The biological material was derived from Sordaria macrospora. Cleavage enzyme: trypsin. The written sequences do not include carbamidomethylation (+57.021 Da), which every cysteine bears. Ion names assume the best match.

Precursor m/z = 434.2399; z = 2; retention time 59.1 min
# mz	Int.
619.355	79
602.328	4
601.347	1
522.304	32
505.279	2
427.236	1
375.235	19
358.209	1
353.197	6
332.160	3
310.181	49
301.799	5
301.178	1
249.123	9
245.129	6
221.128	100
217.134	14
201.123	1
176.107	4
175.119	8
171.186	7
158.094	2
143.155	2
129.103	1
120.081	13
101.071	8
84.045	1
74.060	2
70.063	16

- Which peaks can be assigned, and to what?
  {"y_1 +R": 175.119, "y_3 +SL": 375.235, "y_4 +F": 522.304, "y_5 +P": 619.355, "y_5^2": 310.181, "b_2 +TF": 249.123, "y_1-NH3": 158.094, "y_3-NH3": 358.209, "y_4-NH3": 505.279, "y_5-H2O": 601.347, "y_5-NH3": 602.328, "y_5-H2O^2": 301.178, "a_1": 74.060, "a_2": 221.128, "int SL": 201.123, "int FP-CO": 217.134, "int FP": 245.129, "int PFS": 332.160, "immonium P": 70.063, "immonium F": 120.081}

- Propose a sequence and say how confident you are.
  TFPFSLR [95%]

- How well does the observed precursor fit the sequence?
  Error in ppm: +0.2 (calculated m/z 434.2398).

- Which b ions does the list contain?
  b2.

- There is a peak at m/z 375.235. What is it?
  The signal at m/z 375.235 is annotated y_3: the last 3 residues (SLR), charge 1+.